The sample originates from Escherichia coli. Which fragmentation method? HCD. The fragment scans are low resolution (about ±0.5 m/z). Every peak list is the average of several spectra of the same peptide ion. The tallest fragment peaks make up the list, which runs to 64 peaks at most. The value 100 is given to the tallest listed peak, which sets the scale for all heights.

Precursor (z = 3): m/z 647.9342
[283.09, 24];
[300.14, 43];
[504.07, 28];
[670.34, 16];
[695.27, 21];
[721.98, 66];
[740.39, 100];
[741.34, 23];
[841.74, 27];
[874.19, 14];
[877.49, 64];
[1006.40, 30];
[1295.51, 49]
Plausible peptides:
1. NQGLSM(ox)SSDEHADEYSR (confidence 90%)
Elemental formula: C76H116N24O34S
Calculated mass: 1940.7806 Da
Protein match: PF03932 family protein CutC (cutC, P67826)
Taxon: Escherichia coli
Identified fragments:
740.39: y6
877.49: y7
1006.40: y8
504.07: y8^2+
1295.51: y11
721.98: y12^2+
300.14: b3
695.27: b13^2+
283.09: b3-NH3
841.74: y15-H2O^2+ or y15-NH3^2+
741.34: y6 isotope